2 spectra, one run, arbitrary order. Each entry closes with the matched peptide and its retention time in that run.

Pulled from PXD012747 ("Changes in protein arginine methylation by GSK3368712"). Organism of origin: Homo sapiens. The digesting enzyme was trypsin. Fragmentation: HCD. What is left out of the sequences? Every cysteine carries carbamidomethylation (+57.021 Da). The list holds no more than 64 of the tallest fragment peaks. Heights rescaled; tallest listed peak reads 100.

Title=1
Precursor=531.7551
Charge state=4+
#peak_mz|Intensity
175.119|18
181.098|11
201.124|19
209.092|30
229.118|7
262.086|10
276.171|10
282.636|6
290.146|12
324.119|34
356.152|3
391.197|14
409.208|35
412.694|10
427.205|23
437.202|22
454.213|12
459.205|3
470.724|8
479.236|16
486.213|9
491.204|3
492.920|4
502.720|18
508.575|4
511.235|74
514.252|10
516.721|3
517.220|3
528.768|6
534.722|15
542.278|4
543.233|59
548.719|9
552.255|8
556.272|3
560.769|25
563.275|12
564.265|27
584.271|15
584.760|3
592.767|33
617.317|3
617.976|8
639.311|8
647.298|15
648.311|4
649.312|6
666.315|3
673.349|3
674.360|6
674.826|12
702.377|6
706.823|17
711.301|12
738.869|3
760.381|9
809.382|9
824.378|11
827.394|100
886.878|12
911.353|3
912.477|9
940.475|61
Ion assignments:
175.119: y1
181.098: a2
201.124: DL-CO internal
209.092: b2
229.118: DL internal
262.086: NM(+15.99) internal
276.171: FK internal
282.636: y4++
290.146: y2
324.119: b3
356.152: y5++
391.197: FKD internal
409.208: a4
412.694: y6++
427.205: y3
437.202: b4
454.213: y7-CH4SO++
486.213: y7++
511.235: y8-CH4SO++
514.252: y12+++
534.722: y8-NH3++
543.233: y8++
560.769: y9-CH4SO++
563.275: y13+++
564.265: y4
584.271: b5
592.767: y9++
639.311: y15+++
647.298: y5-CH4SO
649.312: y10++
674.826: y11-CH4SO++
706.823: y11++
711.301: y5
760.381: y6-CH4SO
809.382: b7-H2O
824.378: y6
827.394: b7
912.477: a8
940.475: b8
Proposed peptide: (-17.03)-QPDLFKDIVNM(+15.99)LM(+15.99)HHDR
Confidence: 0.99
Elution time: 81.5 minutes

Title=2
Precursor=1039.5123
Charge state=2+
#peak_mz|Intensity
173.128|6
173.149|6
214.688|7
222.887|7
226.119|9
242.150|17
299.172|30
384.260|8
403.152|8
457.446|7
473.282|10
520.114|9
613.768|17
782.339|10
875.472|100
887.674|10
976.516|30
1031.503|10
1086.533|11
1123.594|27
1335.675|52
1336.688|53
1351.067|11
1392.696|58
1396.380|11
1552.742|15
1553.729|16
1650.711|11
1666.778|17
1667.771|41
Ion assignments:
242.150: b2
299.172: b3
473.282: y4
875.472: y8
976.516: y9
1123.594: y10
1335.675: y12
1336.688: y12 isotope
1392.696: y13
1552.742: y14
1666.778: y15
Proposed peptide: LQGINCGPDFTPSFANLGR(+14.02)
Confidence: 0.99
Elution time: 64.3 minutes